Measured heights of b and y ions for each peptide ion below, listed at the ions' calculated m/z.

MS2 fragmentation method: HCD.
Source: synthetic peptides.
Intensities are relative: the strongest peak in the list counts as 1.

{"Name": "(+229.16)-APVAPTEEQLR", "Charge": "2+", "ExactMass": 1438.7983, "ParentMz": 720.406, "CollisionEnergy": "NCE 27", "mz": [175.119, 288.203, 301.207, 398.260, 416.262, 472.246, 497.328, 545.304, 568.366, 570.306, 872.447, 895.509, 943.484], "intensity": [0.10, 0.01, 1.00, 0.02, 0.07, 0.01, 0.06, 0.06, 0.13, 0.05, 0.03, 0.02, 0.01], "label": ["y1", "y2", "b1", "b2", "y3", "y8^2", "b3", "y4", "b4", "y10^2", "y7", "b7", "y8"]}

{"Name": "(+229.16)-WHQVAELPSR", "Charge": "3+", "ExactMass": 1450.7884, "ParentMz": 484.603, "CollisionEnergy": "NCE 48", "mz": [175.119, 180.106, 262.151, 277.158, 341.187, 359.204, 390.721, 416.250, 472.288, 553.308, 601.330, 672.367, 681.367, 771.436], "intensity": [0.62, 0.02, 0.09, 0.25, 0.53, 0.48, 0.05, 1.00, 0.43, 0.96, 0.14, 0.29, 0.06, 0.07], "label": ["y1", "y3^2", "y2", "b2^2", "b3^2", "y3", "b4^2", "b1", "y4", "b2", "y5", "y6", "b3", "y7"]}

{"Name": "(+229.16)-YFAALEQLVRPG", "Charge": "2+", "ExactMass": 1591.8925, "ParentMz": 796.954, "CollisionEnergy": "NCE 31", "mz": [173.092, 329.193, 393.234, 540.302, 611.339, 669.404, 682.376, 710.911, 759.438, 795.460, 798.447, 911.531, 924.503, 982.568, 1052.561, 1053.605, 1200.674], "intensity": [0.09, 0.07, 0.34, 0.18, 0.15, 0.19, 0.16, 1.00, 0.09, 0.09, 0.13, 0.18, 0.22, 0.20, 0.11, 0.22, 0.34], "label": ["y2", "y3", "b1", "b2", "b3", "y6", "b4", "b10^2", "b11^2", "b5", "y7", "y8", "b6", "y9", "b7", "y10", "y11"]}

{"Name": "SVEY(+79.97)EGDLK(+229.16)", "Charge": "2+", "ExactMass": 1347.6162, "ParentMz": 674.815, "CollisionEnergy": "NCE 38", "mz": [187.108, 316.150, 376.276, 489.360, 559.180, 604.387, 661.408, 790.451, 1033.480, 1162.523], "intensity": [0.68, 0.23, 0.97, 0.93, 0.09, 0.27, 1.00, 0.53, 0.22, 0.05], "label": ["b2", "b3", "y1", "y2", "b4", "y3", "y4", "y5", "y6", "y7"]}

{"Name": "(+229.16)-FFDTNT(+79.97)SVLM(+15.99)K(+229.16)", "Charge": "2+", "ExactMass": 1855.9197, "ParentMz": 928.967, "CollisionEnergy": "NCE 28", "mz": [376.276, 377.239, 523.311, 524.307, 636.395, 639.334, 735.464, 740.382, 822.496, 854.425, 1218.600, 1333.627, 1334.623, 1480.696, 1481.658], "intensity": [0.58, 0.32, 0.17, 0.22, 0.29, 1.00, 0.07, 0.06, 0.58, 0.19, 0.26, 0.09, 0.12, 0.07, 0.07], "label": ["y1", "b1", "y2", "b2", "y3", "b3", "y4", "b4", "y5", "b5", "y8", "y9", "b9", "y10", "b10"]}

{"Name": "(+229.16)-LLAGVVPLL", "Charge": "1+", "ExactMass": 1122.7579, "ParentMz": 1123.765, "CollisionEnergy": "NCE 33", "mz": [342.239, 343.254, 441.307, 456.338, 527.375, 584.397, 683.465, 782.534, 992.671], "intensity": [0.08, 0.14, 0.02, 0.21, 0.19, 0.38, 1.00, 0.89, 0.07], "label": ["y3", "b1", "y4", "b2", "b3", "b4", "b5", "b6", "b8"]}

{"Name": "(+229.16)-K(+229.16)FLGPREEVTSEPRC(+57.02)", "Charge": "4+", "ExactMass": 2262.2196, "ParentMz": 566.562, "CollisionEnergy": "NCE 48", "mz": [179.048, 294.218, 335.150, 367.752, 386.590, 424.294, 429.604, 432.202, 452.805, 472.619, 501.331, 505.641, 539.324, 561.245, 568.335, 579.382, 587.428, 648.277, 708.424, 734.497, 749.325, 847.581, 848.393, 904.602, 977.436, 1106.478], "intensity": [0.27, 0.20, 0.05, 0.25, 0.06, 0.23, 0.03, 1.00, 0.40, 0.18, 0.04, 0.03, 0.03, 0.03, 0.01, 0.05, 0.06, 0.09, 0.07, 0.03, 0.12, 0.03, 0.05, 0.02, 0.04, 0.02], "label": ["y1", "b1^2", "y2", "b2^2", "b6^3", "b3^2", "b7^3", "y3", "b4^2", "b8^3", "b5^2", "b9^3", "b10^3", "y4", "b11^3", "b6^2", "b1", "y5", "b8^2", "b2", "y6", "b3", "y7", "b4", "y8", "y9"]}